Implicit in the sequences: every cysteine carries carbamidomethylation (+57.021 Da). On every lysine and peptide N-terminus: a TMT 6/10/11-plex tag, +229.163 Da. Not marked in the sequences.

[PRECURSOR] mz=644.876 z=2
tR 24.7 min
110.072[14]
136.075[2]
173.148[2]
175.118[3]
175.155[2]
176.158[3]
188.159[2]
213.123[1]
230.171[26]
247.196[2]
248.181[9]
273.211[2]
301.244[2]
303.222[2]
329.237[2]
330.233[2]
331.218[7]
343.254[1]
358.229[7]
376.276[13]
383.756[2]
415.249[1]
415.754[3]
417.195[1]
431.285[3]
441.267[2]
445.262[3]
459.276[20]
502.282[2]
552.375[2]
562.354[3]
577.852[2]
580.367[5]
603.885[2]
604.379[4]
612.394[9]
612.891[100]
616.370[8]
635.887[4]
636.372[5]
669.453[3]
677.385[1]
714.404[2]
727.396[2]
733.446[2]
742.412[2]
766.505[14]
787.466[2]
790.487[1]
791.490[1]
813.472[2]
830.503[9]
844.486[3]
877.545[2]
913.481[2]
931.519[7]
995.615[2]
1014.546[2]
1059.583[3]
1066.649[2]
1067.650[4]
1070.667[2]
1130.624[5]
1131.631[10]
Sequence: QSGPQWK - 0.90
Mods: only the fixed ones
Molecular formula: C53[13C]8H95N13[15N]2O15
Calculated mass: 1287.7341 Da
Backbone bonds with an ion: 5 of 6
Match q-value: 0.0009
Organism: Rattus norvegicus
Order not shown by the fragments: P4-Q5
Interpreted peaks:
- 230.171: whole tag
- 330.233: a1
- 358.229: b1
- 376.276: y1
- 445.262: b2
- 502.282: b3
- 562.354: y2
- 727.396: b5
- 787.466: y4
- 844.486: y5
- 913.481: b6
- 931.519: y6

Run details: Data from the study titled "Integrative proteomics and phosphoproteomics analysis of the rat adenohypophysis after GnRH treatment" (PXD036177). In terms of species, the sample is from Rattus norvegicus. Recorded for this sample: material: adenohypophysis; multiplexed conditions: negative control and GnRH (gonadorelin) treated. Protease: trypsin. Fragmentation: HCD; instrument: Q Exactive HF.